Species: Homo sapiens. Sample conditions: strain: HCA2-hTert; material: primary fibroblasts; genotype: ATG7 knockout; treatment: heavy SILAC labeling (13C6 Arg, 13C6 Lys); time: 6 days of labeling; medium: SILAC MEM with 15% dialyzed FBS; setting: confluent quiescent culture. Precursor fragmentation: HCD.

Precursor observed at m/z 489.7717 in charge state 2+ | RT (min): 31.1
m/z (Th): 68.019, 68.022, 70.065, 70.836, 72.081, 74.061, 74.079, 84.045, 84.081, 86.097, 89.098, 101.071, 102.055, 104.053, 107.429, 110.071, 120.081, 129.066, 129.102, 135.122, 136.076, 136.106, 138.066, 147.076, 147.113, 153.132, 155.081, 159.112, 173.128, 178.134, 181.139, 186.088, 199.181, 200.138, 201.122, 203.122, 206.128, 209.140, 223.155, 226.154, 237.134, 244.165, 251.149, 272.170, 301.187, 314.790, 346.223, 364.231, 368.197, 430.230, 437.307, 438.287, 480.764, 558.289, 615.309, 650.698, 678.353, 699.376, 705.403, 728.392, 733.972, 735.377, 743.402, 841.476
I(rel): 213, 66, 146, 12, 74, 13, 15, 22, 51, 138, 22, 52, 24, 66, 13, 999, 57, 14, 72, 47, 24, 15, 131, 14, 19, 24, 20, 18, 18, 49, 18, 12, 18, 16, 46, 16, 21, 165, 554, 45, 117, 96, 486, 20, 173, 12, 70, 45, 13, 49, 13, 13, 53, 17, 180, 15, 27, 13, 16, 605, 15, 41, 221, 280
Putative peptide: HLLGQEGPK
Assignment confidence: 0.99
Matched intensity: 72%
Taxon: Homo sapiens
Measured neutral mass: 977.529 Da
Order taken from the database: none
Identified fragments: 70.065 = immonium P, 84.045 = immonium E-H2O, 84.081 = immonium K-NH3, 86.097 = immonium L/I, 101.071 = immonium Q, 102.055 = immonium E, 110.071 = immonium H, 129.102 = y1-H2O, 147.113 = y1, 155.081 = GP internal, 186.088 = GQ internal, 223.155 = a2, 226.154 = y2-H2O, 244.165 = y2, 251.149 = b2, 301.187 = y3, 346.223 = b3-H2O, 364.231 = b3, 430.230 = y4, 480.764 = precursor-H2O^2, 558.289 = y5, 615.309 = y6, 678.353 = b6, 728.392 = y7, 735.377 = b7, 841.476 = y8